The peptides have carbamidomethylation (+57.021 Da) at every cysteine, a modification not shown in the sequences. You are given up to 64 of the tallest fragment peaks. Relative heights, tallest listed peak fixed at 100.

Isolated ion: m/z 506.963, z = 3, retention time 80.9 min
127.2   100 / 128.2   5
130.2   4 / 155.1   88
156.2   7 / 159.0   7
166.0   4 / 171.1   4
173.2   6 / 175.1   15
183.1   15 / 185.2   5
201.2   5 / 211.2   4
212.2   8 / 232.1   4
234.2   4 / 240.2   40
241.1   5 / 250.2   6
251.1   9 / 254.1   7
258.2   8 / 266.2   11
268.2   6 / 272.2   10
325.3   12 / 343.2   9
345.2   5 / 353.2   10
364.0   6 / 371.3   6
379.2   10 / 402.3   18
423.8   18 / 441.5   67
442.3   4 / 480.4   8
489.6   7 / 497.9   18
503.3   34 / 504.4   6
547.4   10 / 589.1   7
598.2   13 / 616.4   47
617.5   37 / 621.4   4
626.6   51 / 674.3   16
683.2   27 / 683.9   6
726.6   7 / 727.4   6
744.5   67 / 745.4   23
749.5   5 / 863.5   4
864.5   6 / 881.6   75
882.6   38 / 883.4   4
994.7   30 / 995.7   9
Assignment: GPLGTVIHQLTGGLR (0.99)
Modified residues: none | Formula: C67H115N21O19 | Calculated monoisotopic mass: 1517.8678 Da | Bonds covered: 12 of 14 | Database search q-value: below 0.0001 | Protein match: Inosine-5'-monophosphate dehydrogenase (guaB, I7G4D6) | Protein positions: 503-517 | Protein's organism: Mycolicibacterium smegmatis | Measured neutral mass: 1517.867 Da
Assignments: {"127.2": "a2", "155.1": "b2", "173.2": "y3^2+", "175.1": "y1", "240.2": "a3", "250.2": "b3-18", "251.1": "b3-17", "268.2": "b3", "325.3": "b4", "345.2": "y3", "379.2": "b8-18^2+", "402.3": "y4", "441.5": "y8^2+", "497.9": "y9^2+", "503.3": "y5", "504.4": "y5 isotope", "547.4": "y10^2+", "598.2": "y11^2+", "616.4": "y6", "626.6": "y12^2+", "683.2": "y13^2+", "744.5": "y7", "745.4": "y7 isotope", "881.6": "y8", "882.6": "y8 isotope", "994.7": "y9", "995.7": "y9 isotope"}

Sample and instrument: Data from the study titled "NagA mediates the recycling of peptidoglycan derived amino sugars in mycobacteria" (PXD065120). Species sampled: Mycolicibacterium smegmatis. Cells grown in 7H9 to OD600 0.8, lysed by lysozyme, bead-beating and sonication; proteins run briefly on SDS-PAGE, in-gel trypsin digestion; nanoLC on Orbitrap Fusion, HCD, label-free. Sample details: material: whole cells; medium: Middlebrook 7H9; time: mid-exponential phase (OD600 0.8); genotype: wild type. The sample was digested using trypsin. The experiment used Orbitrap Fusion as its mass spectrometer. Low-resolution MS/MS; allow 0.5 m/z on fragment masses.